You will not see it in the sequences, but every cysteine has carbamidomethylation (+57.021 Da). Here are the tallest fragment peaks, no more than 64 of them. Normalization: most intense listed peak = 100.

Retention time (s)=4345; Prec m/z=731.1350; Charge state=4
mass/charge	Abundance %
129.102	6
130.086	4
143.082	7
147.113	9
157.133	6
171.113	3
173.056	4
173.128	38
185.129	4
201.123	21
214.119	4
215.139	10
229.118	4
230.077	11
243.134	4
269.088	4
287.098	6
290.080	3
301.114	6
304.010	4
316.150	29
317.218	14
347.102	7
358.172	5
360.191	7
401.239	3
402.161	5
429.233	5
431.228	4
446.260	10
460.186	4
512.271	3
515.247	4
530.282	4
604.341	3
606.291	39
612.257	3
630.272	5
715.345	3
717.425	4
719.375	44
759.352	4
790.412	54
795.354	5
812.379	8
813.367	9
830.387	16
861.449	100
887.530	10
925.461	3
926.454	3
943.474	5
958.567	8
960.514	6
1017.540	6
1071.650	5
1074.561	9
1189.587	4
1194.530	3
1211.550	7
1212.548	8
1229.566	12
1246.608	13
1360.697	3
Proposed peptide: ELALVNCHLSPIDCEVLAGLLTNNKK (0.90)
Molecular formula: C126H213N35O40S2 | Intensity explained: 10% | Source protein: NACHT, LRR and PYD domains-containing protein 4 (NLRP4, Q96MN2) | Location: 727-752 | Observed mass: 2920.511 Da | Order taken from the database: E1-L2, A3-V16, G19-L20, T22-K25
Marked peaks: 147.113 -> y1, 604.341 -> y5, 717.425 -> y6, 887.530 -> y8, 958.567 -> y9, 1071.650 -> y10, 243.134 -> b2, 129.102 -> y1-H2O, 130.086 -> y1-NH3, 215.139 -> a2
Apparently also in the isolation window: SLDLTDNALGDGGVAALCEGLK, charge 3, m/z 730.37; its peaks: 201.123 -> b2, 316.150 -> b3, 317.218 -> y3, 429.233 -> b4, 446.260 -> y4, 530.282 -> b5, 606.291 -> y5, 719.375 -> y6, 759.352 -> b7, 790.412 -> y7, 830.387 -> b8, 861.449 -> y8, 943.474 -> b9, 960.514 -> y9, 1017.540 -> y10, 1074.561 -> y11, 1189.587 -> y12, 1229.566 -> b13, 1246.608 -> y13

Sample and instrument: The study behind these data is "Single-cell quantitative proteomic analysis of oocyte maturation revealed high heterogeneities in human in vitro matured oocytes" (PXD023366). Species: Homo sapiens. The enzyme used for digestion was trypsin. Mass spectrometer Q Exactive HF, fragmentation HCD.